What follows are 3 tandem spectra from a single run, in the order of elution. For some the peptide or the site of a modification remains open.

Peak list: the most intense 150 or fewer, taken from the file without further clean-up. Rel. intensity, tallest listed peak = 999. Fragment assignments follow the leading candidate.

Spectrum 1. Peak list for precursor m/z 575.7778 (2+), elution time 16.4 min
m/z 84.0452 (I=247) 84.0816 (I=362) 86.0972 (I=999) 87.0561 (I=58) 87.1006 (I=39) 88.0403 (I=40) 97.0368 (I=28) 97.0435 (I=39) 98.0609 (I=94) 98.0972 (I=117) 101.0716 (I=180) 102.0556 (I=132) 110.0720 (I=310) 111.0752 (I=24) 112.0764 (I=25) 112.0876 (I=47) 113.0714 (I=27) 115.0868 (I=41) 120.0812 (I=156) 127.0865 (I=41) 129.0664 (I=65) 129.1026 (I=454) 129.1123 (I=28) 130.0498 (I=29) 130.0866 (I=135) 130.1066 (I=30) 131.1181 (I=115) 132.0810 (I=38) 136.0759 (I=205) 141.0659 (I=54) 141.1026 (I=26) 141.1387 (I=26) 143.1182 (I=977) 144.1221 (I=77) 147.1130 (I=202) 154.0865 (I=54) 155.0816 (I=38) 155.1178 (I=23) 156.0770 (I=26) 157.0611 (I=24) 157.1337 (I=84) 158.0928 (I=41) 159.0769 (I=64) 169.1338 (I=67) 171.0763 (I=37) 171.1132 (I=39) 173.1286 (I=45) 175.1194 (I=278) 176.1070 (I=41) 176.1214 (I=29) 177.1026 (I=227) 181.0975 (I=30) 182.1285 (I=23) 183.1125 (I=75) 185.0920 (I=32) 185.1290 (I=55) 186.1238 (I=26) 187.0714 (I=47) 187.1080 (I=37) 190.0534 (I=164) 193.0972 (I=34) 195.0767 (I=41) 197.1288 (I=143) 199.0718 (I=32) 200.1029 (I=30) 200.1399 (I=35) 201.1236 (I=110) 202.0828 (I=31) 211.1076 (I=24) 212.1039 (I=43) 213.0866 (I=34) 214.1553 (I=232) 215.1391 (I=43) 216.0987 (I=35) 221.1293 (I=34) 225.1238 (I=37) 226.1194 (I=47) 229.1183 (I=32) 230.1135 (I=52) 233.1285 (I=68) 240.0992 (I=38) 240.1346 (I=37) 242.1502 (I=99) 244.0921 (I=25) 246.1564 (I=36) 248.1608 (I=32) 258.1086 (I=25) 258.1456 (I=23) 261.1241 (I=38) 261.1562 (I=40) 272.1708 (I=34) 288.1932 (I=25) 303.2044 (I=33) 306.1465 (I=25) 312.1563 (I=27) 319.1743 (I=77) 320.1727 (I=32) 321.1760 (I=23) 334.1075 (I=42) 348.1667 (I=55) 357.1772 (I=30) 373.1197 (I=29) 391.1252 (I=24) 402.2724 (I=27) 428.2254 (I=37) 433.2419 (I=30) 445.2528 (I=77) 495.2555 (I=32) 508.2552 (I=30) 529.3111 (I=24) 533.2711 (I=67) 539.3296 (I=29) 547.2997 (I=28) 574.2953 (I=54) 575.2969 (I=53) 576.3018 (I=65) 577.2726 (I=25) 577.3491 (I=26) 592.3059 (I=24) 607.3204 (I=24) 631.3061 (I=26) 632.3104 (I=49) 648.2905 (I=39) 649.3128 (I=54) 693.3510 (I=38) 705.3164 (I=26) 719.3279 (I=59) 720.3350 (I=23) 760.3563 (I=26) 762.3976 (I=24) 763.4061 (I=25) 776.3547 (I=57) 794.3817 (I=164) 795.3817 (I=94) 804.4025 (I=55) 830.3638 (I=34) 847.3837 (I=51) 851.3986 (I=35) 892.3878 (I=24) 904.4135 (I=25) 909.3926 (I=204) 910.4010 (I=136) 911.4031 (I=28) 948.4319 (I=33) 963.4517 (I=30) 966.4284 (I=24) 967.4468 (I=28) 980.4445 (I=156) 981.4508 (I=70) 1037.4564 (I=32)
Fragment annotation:
84.0452: imm(E-H2O)
86.0972: imm(L/I)
87.1006: imm(L/I) isotope
88.0403: imm(D)
101.0716: imm(Q)
102.0556: imm(E)
112.0876: imm(R-NH3)
129.1123: imm(R)
136.0759: imm(Y)
143.1182: a1
144.1221: a1 isotope
158.0928: y1-NH3
171.1132: b1
175.1194: y1
176.1214: y1 isotope
214.1553: a2
242.1502: b2
244.0921: ADG internal
246.1564: y2
357.1772: b3
428.2254: y4-NH3
445.2528: y4
794.3817: y7
795.3817: y7 isotope
892.3878: y8-NH3
980.4445: y9
981.4508: y9 isotope
Possible peptides:
- (cam)-IADGYEQAAR | moderate

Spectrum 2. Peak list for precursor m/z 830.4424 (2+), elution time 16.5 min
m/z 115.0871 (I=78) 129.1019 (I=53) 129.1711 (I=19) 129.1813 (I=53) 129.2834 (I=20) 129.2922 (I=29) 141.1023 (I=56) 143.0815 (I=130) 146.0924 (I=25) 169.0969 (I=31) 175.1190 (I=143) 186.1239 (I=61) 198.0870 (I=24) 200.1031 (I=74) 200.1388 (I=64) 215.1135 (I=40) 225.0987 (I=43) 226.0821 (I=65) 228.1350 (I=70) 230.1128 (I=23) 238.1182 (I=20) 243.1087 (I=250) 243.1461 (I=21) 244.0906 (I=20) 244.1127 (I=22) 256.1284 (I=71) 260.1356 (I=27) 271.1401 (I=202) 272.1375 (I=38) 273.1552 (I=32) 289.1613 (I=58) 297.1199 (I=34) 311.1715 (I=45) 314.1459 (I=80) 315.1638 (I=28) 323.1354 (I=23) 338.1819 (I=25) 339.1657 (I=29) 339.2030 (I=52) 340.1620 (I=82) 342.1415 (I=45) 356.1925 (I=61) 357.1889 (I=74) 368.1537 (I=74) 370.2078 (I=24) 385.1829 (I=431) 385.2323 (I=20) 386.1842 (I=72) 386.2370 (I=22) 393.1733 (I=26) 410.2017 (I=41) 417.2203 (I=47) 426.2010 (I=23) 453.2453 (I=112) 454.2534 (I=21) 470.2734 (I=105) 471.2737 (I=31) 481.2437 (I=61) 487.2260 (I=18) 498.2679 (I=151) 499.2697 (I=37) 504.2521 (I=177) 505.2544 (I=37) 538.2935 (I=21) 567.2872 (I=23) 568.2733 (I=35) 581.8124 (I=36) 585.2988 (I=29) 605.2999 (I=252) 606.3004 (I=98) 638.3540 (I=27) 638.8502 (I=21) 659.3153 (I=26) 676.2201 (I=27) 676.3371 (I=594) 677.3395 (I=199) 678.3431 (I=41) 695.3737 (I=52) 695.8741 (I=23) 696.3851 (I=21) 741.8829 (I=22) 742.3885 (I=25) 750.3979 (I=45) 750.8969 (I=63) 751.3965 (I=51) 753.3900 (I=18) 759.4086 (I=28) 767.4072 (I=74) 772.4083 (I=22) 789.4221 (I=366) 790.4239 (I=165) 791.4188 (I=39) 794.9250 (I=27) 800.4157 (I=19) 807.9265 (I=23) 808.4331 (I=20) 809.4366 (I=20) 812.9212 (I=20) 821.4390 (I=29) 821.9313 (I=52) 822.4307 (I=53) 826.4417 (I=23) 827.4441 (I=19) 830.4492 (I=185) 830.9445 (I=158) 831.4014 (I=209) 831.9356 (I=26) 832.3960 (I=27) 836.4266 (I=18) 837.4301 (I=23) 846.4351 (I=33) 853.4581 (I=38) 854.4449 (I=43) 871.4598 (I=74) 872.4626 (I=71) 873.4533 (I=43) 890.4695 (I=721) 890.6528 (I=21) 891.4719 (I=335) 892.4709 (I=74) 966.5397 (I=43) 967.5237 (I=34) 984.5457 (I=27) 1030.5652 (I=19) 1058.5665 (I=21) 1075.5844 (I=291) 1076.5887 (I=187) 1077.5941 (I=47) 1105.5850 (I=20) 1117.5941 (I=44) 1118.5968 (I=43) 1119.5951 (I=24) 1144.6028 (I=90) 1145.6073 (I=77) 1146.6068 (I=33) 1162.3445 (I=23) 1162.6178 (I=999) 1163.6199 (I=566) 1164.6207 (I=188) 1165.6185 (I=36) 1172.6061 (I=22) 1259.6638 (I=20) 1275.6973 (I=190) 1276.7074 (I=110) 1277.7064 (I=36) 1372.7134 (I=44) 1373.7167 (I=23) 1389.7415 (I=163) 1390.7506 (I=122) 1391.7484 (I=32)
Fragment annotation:
115.0871: a2
143.0815: b2
175.1190: y1
200.1031: AQ internal
200.1388: NI-CO internal
215.1135: QN-CO internal
228.1350: NI internal
243.1087: QN internal
243.1461: a3
244.1127: QN internal isotope
271.1401: b3
272.1375: y2-NH3
273.1552: SK(cam) internal
289.1613: y2
314.1459: AQN internal
315.1638: NIS internal
356.1925: QNI internal
357.1889: a4
368.1537: b4-NH3
385.1829: b4
386.1842: b4 isotope
386.2370: ISK(cam) internal
417.2203: y3
470.2734: a5
471.2737: a5 isotope
481.2437: b5-NH3
487.2260: y4-NH3
498.2679: b5
499.2697: b5 isotope
504.2521: y4
505.2544: y4 isotope
538.2935: y9++
567.2872: b6-H2O
568.2733: b6-NH3
581.8124: y10++
585.2988: b6
605.2999: y5
606.3004: y5 isotope
638.3540: y11++
638.8502: y11++ isotope
659.3153: y6-NH3
676.3371: y6
677.3395: y6 isotope
678.3431: y6 2nd isotope
695.3737: y12++
695.8741: y12++ isotope
750.3979: y13-H2O++
750.8969: y13-NH3++
751.3965: y13-NH3++ isotope
753.3900: b7-NH3
759.4086: y13++
789.4221: y7
790.4239: y7 isotope
794.9250: y14++
821.4390: prec-H2O++
821.9313: prec-NH3++
822.4307: prec-NH3++ isotope
853.4581: b8-H2O
871.4598: b8
872.4626: b8 isotope
890.4695: y8
891.4719: y8 isotope
892.4709: y8 2nd isotope
966.5397: b9-H2O
967.5237: b9-NH3
984.5457: b9
1058.5665: y9-NH3
1075.5844: y9
1076.5887: y9 isotope
1077.5941: y9 2nd isotope
1144.6028: y10-H2O
1145.6073: y10-H2O isotope
1146.6068: y10-H2O 2nd isotope
1162.6178: y10
1163.6199: y10 isotope
1164.6207: y10 2nd isotope
1165.6185: y10 3rd isotope
1275.6973: y11
1276.7074: y11 isotope
1277.7064: y11 2nd isotope
1372.7134: y12-NH3
1373.7167: y12-NH3 isotope
1389.7415: y12
1390.7506: y12 isotope
1391.7484: y12 2nd isotope
Possible peptides:
- AAQNISK(cam)TIATSQNR | high

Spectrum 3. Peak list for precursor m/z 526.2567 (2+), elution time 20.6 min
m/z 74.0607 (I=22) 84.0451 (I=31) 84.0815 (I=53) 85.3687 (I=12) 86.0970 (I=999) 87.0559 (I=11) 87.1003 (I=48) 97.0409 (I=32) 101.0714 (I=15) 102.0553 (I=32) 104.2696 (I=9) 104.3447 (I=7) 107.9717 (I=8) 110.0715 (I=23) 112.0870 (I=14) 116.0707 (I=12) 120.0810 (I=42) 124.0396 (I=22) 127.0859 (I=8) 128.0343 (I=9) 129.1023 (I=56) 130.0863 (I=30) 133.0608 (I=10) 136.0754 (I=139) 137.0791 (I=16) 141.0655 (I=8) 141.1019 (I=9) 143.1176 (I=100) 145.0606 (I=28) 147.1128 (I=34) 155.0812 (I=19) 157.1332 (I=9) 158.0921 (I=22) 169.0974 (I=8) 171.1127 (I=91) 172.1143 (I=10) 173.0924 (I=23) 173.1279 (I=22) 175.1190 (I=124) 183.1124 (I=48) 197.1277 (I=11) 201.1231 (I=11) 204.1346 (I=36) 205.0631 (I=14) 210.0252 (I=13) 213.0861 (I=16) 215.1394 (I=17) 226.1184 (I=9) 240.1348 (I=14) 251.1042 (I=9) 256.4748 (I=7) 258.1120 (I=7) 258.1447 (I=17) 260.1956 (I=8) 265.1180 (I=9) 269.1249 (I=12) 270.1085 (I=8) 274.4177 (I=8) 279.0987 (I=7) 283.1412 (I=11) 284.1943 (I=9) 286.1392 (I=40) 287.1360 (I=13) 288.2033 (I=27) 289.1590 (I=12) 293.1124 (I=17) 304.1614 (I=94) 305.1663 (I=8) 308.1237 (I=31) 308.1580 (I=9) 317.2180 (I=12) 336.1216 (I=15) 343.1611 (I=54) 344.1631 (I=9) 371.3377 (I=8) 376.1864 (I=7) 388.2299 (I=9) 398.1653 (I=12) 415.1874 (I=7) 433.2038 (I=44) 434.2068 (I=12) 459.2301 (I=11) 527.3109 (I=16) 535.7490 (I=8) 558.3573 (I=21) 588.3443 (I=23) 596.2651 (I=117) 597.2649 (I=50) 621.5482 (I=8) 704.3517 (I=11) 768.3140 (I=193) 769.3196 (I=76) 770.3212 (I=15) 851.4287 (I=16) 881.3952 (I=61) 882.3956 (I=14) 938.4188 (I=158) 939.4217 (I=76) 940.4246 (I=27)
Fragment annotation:
84.0451: imm(E-H2O)
86.0970: imm(L/I)
87.1003: imm(L/I) isotope
102.0553: imm(E)
112.0870: imm(R-NH3)
136.0754: imm(Y)
137.0791: imm(Y) isotope
143.1176: a2
158.0921: y1-NH3
171.1127: b2
172.1143: b2 isotope
175.1190: y1
258.1447: LD(cam)-CO internal
265.1180: YE-CO internal
284.1943: b3
286.1392: LD(cam) internal
287.1360: y2-NH3
293.1124: YE internal
304.1614: y2
305.1663: y2 isotope
343.1611: GLD(cam) internal
344.1631: GLD(cam) internal isotope
433.2038: y3
434.2068: y3 isotope
596.2651: y4
597.2649: y4 isotope
768.3140: y5
769.3196: y5 isotope
770.3212: y5 2nd isotope
881.3952: y6
882.3956: y6 isotope
938.4188: y7
939.4217: y7 isotope
940.4246: y7 2nd isotope
Possible peptides:
- LGLD(cam)YEER | high

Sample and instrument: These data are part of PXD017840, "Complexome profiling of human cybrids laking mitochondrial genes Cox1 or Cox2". Sample source (organism): Homo sapiens. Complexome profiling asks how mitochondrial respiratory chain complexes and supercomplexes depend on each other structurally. Digestion of the proteins employed trypsin. Recorded with HCD fragmentation (instrument: Q Exactive).